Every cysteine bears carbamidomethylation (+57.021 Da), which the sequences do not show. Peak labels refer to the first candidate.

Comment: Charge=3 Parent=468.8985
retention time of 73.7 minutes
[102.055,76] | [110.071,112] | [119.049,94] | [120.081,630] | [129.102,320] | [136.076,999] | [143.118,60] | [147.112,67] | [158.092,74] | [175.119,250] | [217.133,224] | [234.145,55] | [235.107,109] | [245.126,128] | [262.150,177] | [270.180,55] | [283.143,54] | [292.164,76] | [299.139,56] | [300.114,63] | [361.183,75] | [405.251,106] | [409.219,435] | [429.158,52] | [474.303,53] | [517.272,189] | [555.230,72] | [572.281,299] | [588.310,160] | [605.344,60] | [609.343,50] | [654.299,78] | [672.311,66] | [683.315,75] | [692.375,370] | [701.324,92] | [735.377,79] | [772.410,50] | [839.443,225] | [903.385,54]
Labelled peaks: 175.119 [y1]; 262.150 [y2]; 409.219 [y3]; 572.281 [y4]; 701.324 [y5]; 903.385 [y7]; 292.164 [b2]; 405.251 [b3]; 158.092 [y1-17]; 245.126 [y2-17]; 683.315 [y5-18]; 235.107 [int(FS)]; 429.158 [int(PSDE)]; 102.055 [E immonium]; 120.081 [F immonium]; 136.076 [Y immonium]
Proposed peptide: YKLPSDEYFSR
Posterior probability: 0.99
Molecular formula: C65H93N15O20
Precursor mass error: +1.1 ppm
Bonds covered: 8 of 10
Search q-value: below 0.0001
Residues the ladder does not order: Y1-K2, S5-D6

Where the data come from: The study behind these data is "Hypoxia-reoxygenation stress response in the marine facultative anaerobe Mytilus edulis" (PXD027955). This one is from Mytilus edulis. Experimental condition: material: digestive gland mitochondria; extract: phosphoprotein enrichment; treatment: hypoxia-reoxygenation (10 min anoxia, 15 min reoxygenation). Cleaved with trypsin. Spectra from Q Exactive.